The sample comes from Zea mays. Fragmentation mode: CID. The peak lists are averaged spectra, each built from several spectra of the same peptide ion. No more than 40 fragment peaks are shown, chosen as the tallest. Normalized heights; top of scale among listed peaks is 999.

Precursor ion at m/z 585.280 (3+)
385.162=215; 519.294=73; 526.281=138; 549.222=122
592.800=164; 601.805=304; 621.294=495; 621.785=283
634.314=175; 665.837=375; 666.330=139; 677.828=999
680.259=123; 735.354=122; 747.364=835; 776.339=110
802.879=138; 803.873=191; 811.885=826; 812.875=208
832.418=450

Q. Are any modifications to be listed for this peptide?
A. Yes. Modification entry: carbamidomethylation on C13.

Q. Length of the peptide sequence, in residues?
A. 14 residues long.

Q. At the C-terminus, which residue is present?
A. Lysine (K)

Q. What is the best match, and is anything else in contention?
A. MEYQQNKPTDIVC[Carbamidomethyl]K (99%)

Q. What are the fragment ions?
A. 519.294 [y4] | 526.281 [int. PTDIV] | 549.222 [int. EYQQ] | 592.800 [y10-H2O 2+] | 601.805 [y10 2+] | 634.314 [y5] | 665.837 [y11 2+] | 666.330 [y11 2+ iso1] | 680.259 [b5] | 735.354 [y6] | 747.364 [y12 2+] | 802.879 [y13-H2O 2+] | 811.885 [y13 2+] | 832.418 [y7]

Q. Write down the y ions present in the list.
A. y4, y5, y6, y7, y10, y11, y12 and y13.

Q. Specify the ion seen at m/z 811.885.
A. m/z 811.885 represents y13 2+, namely the last 13 residues (EYQQNKPTDIVCK), charge 2+.